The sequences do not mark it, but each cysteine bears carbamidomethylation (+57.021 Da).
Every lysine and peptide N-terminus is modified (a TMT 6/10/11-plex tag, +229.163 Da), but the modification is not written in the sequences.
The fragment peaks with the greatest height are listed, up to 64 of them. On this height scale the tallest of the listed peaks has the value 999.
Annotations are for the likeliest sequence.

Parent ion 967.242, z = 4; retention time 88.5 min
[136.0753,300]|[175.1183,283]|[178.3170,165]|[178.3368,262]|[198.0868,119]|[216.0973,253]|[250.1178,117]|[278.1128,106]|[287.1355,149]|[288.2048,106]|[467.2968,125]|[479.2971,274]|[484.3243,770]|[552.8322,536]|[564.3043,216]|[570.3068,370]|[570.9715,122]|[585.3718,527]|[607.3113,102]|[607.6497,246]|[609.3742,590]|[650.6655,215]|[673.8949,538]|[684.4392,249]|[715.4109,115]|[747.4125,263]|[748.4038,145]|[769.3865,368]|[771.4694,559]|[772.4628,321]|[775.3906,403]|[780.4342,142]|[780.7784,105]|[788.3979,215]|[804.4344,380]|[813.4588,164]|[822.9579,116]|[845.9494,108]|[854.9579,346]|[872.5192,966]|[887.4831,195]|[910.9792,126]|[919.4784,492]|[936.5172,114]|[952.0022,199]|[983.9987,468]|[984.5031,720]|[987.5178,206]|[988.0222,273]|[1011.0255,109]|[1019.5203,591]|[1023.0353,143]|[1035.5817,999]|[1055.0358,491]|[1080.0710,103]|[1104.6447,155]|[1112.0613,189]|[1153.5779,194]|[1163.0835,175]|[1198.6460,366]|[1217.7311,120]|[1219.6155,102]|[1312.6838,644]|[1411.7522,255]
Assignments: 175.1183 is y1 | 288.2048 is y2 | 484.3243 is y4 | 585.3718 is y5 | 684.4392 is y6 | 771.4694 is y7 | 872.5192 is y8 | 1035.5817 is y9 | 1198.6460 is y10 | 1312.6838 is y11 | 1411.7522 is y12 | 479.2971 is b5^2+ | 552.8322 is b6^2+ | 1217.7311 is b7 | 609.3742 is b7^2+ | 673.8949 is b8^2+ | 747.4125 is b9^2+ | 804.4344 is b10^2+ | 854.9579 is b11^2+ | 919.4784 is b12^2+ | 983.9987 is b13^2+ | 1019.5203 is b14^2+ | 1055.0358 is b15^2+ | 1112.0613 is b16^2+ | 467.2968 is y4-NH3 | 845.9494 is b11-H2O^2+ | 1153.5779 is b17-H2O^2+ | 198.0868 is int NT-H2O | 216.0973 is int NT | 250.1178 is int NY-CO | 278.1128 is int NY | 287.1355 is int ANT | 136.0753 is imm. Y | 984.5031 is b13^2+ isotope
Best candidate: GKNQAFIEM(+15.99)NTEEAANTMVNYYTSVTPVLR
Chance of being right: 0.99
Mods: oxidation on M9 | Share of listed intensity explained: 70% | Bond coverage: 23 of 29 | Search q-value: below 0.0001 | Measured neutral mass: 3864.939 Da

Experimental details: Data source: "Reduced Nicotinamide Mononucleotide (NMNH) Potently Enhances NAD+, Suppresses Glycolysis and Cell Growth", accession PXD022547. Source organism: Homo sapiens. Recorded for this sample: material: cultured cells. Digestion: trypsin. The spectra come from Orbitrap Fusion Lumos, and fragmentation was by HCD.